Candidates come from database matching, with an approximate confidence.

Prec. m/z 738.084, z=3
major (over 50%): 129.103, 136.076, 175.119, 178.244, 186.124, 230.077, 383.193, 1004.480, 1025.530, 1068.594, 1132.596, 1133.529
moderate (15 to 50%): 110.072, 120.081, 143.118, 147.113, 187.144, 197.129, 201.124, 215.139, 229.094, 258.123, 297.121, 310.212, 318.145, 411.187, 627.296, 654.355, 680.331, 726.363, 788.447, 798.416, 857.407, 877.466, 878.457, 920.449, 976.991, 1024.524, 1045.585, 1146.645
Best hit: QADILIAAVGKPELITGDM(ox)IK
Reliability: possible, 60%
Also possible: none close
Measured neutral mass: 2211.230 Da
Interpreted peaks: 1132.596 y10+, 129.103 y1-H2O+, 1068.594 y10-CH4SO+, 411.187 b4-NH3+, 147.113 y1+, 680.331 y6+, 297.121 b3-H2O+
Likely also present: NNIEFMVTSYEK, 2+, precursor 737.84. Ions: 229.094 b2+, 627.296 y5+, 726.363 y6+, 857.407 y7+, 1004.480 y8+

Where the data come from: organism=Moorella thermoacetica ATCC 39073. The sample: strain: ATCC 39073. The protease used was trypsin. Acquired on Orbitrap Fusion Lumos with HCD.